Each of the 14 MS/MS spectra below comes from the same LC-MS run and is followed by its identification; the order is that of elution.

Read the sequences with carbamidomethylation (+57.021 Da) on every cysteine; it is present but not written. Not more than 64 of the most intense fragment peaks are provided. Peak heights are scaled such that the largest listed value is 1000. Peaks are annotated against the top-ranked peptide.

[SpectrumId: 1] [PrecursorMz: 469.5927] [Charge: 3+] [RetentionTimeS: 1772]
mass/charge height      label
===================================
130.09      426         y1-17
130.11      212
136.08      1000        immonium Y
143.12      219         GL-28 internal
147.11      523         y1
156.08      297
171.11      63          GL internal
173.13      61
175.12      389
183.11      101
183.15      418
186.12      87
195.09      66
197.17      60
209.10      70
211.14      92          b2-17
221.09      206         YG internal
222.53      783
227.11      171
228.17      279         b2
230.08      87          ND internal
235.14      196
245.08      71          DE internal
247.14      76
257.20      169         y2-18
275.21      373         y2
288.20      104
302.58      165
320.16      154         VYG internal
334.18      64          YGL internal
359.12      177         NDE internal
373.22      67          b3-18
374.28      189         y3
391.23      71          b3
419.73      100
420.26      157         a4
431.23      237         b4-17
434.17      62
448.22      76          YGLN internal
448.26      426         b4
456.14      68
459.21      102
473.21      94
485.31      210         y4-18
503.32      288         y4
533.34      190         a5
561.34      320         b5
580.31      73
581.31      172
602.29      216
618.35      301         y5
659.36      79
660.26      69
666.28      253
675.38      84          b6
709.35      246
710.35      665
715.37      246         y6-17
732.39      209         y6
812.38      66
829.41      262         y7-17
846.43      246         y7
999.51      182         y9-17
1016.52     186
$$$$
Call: KVYGLNNDEVKK
Estimated probability: 0.99
PTMs: none; Neutral mass: 1405.756 Da; Order not fixed by the main ion series: K1-V2

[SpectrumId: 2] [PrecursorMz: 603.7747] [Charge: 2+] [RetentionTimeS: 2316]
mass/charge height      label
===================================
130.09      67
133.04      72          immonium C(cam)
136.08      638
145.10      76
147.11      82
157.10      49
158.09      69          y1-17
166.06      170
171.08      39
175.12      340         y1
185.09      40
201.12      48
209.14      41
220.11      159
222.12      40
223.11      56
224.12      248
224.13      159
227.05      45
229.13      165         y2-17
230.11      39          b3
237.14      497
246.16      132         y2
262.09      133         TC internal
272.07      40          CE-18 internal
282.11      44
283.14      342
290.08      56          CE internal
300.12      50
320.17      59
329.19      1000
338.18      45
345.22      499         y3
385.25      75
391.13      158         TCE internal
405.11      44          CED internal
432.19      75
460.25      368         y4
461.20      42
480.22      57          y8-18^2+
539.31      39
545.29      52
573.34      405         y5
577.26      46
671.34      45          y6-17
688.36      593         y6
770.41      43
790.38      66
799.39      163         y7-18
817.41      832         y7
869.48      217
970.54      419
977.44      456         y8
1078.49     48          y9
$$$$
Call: GATCEDIDVAR
Estimated probability: 0.99
PTMs: only the fixed ones; Neutral mass: 1205.535 Da; Order not fixed by the main ion series: G1-A2
Probable second peptide in the scan: VHTVVLNDPGR (2+, m/z 603.83): b2 237.14, y3 329.19, b3 338.18, y7 770.41, y8 869.48, y9 970.54

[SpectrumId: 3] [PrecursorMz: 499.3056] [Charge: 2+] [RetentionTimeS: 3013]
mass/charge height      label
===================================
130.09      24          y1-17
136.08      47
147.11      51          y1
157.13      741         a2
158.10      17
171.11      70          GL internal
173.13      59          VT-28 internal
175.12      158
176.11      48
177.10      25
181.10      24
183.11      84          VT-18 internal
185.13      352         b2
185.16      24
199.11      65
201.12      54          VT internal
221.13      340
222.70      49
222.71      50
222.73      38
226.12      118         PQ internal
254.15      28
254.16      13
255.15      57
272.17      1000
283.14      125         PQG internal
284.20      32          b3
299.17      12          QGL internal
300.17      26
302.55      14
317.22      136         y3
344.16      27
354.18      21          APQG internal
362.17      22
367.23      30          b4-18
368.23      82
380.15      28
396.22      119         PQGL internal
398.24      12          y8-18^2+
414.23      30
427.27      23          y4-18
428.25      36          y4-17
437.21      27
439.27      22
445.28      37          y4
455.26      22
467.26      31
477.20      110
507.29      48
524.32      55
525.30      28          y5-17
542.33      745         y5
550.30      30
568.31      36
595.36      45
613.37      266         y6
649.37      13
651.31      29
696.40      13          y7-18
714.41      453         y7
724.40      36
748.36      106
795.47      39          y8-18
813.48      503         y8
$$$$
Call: AIVTAPQGLK
Estimated probability: 0.99
PTMs: none; Neutral mass: 996.597 Da; Order not fixed by the main ion series: A1-I2, G8-L9

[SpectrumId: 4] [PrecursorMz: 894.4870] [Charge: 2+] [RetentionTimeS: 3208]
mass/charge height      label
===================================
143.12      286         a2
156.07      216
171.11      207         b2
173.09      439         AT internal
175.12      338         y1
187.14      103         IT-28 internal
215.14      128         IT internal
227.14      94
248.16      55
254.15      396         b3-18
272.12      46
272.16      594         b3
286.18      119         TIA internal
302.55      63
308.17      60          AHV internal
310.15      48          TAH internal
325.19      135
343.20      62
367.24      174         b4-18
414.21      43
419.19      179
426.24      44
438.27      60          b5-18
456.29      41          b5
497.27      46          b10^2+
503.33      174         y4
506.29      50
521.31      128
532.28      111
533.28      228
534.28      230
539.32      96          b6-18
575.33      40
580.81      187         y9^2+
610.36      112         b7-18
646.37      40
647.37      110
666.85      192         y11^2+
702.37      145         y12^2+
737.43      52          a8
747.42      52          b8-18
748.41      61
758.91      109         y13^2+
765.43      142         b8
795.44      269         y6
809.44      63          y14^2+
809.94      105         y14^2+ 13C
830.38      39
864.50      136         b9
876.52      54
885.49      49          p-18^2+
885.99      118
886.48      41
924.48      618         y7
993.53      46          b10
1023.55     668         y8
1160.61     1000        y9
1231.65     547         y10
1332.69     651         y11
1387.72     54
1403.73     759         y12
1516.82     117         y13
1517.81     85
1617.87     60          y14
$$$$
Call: GITIATAHVEYETVKR
Estimated probability: 0.99
PTMs: none; Neutral mass: 1786.959 Da; Order not fixed by the main ion series: G1-I2, Y11-E12, T13-K15

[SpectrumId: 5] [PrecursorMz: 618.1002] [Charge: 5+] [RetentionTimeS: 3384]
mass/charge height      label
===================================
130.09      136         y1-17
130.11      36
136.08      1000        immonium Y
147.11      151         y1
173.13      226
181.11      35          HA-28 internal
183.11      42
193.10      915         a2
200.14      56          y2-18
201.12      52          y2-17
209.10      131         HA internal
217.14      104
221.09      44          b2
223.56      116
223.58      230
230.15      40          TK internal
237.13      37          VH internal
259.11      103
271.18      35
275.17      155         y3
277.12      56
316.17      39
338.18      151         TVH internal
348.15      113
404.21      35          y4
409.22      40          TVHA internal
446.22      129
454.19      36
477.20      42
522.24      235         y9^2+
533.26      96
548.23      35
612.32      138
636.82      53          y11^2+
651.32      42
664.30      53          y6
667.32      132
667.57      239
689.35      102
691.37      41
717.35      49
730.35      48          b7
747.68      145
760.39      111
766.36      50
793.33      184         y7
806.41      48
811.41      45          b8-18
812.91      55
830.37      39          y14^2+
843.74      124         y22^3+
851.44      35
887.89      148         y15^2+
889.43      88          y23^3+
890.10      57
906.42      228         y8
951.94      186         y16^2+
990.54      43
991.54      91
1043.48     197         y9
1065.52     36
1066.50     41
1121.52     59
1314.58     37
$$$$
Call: GYTVHATVQNLKDEEETKHLEEMEGAK
Estimated probability: 0.99
PTMs: none; Neutral mass: 3085.465 Da; Order not fixed by the main ion series: G1-Y2, T3-V4, A6-T7, V8-L11, T17-K18, E22-M23, G25-A26

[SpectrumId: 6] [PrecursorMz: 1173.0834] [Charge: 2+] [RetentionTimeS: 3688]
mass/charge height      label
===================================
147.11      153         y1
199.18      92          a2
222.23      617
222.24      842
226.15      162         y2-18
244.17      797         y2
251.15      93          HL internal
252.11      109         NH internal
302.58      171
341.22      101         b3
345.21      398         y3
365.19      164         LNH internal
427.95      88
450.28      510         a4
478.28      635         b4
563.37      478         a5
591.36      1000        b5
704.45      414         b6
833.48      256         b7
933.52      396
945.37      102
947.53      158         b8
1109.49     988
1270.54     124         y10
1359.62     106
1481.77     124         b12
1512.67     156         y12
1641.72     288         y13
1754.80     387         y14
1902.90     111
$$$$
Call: ILNHLIENKNEYCMEVTPK
Estimated probability: 0.99
PTMs: only the fixed ones; Neutral mass: 2344.152 Da; Order not fixed by the main ion series: I1-N3, N10-Y12, C13-V16

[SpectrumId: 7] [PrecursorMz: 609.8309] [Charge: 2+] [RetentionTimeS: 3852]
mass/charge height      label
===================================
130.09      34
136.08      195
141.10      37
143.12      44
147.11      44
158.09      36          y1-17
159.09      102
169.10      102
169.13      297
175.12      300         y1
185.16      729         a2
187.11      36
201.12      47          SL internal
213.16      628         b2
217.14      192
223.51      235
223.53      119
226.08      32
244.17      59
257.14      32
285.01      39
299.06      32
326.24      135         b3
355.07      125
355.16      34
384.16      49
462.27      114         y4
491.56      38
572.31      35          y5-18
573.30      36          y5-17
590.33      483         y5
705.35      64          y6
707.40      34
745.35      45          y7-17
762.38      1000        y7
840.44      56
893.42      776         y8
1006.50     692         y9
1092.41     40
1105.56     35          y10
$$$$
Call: LVLMGDQSSLR
Estimated probability: 0.99
PTMs: none; Neutral mass: 1217.647 Da; Order not fixed by the main ion series: S8-L10

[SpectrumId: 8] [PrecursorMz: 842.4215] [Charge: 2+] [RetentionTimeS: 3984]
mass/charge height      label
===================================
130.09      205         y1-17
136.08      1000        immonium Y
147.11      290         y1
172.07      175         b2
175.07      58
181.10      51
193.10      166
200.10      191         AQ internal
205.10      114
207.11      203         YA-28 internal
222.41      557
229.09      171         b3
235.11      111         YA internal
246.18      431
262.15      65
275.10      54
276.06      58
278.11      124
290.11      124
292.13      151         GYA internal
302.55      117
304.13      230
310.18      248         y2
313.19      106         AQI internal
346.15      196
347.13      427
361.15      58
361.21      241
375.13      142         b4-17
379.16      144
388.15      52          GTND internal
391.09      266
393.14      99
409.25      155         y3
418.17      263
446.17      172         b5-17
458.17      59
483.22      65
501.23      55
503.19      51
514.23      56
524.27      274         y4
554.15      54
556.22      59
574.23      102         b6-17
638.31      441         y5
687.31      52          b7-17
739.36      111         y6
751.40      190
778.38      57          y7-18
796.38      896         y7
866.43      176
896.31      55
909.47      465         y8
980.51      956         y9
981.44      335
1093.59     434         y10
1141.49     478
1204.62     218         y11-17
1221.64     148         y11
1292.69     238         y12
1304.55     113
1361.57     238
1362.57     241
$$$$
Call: GNGYAQIAIGTNDVYK
Estimated probability: 0.99
PTMs: none; Neutral mass: 1682.828 Da; Order not fixed by the main ion series: G1-N2

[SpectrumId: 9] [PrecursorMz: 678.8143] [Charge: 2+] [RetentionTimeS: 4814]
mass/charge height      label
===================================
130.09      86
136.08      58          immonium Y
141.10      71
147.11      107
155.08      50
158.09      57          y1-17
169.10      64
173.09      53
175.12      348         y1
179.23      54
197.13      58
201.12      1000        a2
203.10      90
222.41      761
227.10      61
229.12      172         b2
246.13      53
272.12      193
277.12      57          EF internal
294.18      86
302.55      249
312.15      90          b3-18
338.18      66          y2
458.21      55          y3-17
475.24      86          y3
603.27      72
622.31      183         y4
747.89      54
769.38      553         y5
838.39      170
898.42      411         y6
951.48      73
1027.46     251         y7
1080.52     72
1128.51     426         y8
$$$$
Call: DITEEFFHYR
Estimated probability: 0.99
PTMs: none; Neutral mass: 1355.614 Da; Order not fixed by the main ion series: D1-I2

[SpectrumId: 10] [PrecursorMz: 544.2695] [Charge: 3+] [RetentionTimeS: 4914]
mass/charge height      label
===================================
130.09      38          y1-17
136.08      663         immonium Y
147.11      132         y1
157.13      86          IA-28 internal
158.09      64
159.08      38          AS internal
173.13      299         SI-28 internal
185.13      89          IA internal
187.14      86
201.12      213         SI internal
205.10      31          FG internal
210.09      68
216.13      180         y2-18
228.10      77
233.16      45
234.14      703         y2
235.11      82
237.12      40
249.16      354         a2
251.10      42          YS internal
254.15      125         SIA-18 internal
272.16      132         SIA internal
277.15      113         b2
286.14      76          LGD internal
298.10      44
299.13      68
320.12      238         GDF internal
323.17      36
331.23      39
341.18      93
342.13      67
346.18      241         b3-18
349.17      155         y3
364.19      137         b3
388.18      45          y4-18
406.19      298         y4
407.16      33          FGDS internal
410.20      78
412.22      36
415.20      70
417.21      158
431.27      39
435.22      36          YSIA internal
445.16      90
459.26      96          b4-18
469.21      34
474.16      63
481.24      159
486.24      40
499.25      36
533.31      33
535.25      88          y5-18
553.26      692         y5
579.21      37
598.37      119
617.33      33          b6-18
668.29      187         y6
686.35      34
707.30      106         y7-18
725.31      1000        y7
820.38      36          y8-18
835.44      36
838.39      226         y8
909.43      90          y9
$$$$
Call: LYSIASSALGDFGDSK
Estimated probability: 0.99
PTMs: none; Neutral mass: 1629.787 Da; Order not fixed by the main ion series: L1-Y2, I4-S7

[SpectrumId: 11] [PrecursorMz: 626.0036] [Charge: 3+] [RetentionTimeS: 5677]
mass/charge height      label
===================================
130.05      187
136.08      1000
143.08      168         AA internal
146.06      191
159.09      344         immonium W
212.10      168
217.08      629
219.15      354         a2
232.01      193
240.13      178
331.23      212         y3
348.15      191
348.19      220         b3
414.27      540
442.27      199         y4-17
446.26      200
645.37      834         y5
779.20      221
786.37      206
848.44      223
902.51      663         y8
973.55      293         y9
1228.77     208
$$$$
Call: VFTAAQEGVAASVWQLAK
Estimated probability: 0.90
PTMs: none; Neutral mass: 1874.989 Da; Order not fixed by the main ion series: V1-T3, A4-V9, A11-V13, W14-Q15, L16-K18

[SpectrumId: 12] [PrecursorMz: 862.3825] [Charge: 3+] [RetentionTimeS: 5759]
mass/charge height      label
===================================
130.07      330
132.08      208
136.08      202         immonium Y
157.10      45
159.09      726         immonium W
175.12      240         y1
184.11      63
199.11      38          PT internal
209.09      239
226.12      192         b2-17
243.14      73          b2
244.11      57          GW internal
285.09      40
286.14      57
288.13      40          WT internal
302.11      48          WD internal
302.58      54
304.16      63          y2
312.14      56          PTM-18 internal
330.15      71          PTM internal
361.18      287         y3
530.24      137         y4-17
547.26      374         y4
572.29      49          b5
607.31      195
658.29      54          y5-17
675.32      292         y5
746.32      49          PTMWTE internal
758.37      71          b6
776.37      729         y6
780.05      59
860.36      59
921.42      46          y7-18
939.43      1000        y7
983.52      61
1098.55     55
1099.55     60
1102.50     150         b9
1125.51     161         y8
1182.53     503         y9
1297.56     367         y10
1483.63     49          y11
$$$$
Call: NKPTMWTENWDGWYTQWGER
Estimated probability: 0.99
PTMs: none; Neutral mass: 2584.126 Da; Order not fixed by the main ion series: N1-K2, P3-M5, T7-N9

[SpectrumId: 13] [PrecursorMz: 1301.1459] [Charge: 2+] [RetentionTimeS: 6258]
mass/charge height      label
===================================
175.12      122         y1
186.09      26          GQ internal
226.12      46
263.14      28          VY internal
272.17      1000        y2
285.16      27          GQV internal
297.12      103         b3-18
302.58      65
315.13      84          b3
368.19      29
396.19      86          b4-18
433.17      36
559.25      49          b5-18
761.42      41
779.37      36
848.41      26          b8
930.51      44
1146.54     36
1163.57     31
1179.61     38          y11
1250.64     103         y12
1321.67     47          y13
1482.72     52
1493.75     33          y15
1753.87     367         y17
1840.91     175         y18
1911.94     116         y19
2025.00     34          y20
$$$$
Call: EGQVYLASPYTAAASALTGYVTDPR
Estimated probability: 0.90
PTMs: none; Neutral mass: 2600.277 Da; Order not fixed by the main ion series: E1-Q3, V4-Y5, P9-Y10, T11-A12, S15-D23

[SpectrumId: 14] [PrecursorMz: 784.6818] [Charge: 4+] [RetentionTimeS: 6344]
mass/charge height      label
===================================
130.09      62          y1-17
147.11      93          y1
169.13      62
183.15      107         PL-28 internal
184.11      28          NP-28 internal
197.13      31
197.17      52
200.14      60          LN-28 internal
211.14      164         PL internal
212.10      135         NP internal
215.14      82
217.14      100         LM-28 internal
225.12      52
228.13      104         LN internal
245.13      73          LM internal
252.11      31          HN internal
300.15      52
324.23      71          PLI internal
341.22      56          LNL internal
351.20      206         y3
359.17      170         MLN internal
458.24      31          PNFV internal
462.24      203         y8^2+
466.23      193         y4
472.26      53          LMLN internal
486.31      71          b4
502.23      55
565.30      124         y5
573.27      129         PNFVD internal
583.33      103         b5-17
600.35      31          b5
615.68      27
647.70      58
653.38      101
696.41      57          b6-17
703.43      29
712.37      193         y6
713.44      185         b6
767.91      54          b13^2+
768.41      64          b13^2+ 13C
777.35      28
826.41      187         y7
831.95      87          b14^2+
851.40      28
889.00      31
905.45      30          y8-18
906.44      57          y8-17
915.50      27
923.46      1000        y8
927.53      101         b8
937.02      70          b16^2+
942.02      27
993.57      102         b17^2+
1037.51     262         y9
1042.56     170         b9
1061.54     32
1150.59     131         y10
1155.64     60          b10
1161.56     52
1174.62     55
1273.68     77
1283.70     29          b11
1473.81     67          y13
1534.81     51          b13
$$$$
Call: KLMLNLVDDLQHNKPLILNPNFVDGFK
Estimated probability: 0.99
PTMs: none; Neutral mass: 3134.698 Da; Order not fixed by the main ion series: K1-L4, V7-D8, H12-N13, P15-L16, G25-F26

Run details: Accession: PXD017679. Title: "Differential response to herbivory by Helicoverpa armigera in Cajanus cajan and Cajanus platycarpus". The specimen is from Cajanus cajan. Leaf proteomes of pod borer susceptible Cajanus cajan and resistant wild relative Cajanus platycarpus are compared after Helicoverpa armigera herbivory. The design likely includes control and herbivore-fed leaves at time points such as 96 h. Recorded for this sample: material: leaf. Proteolytic enzyme: trypsin. Run on Q Exactive HF.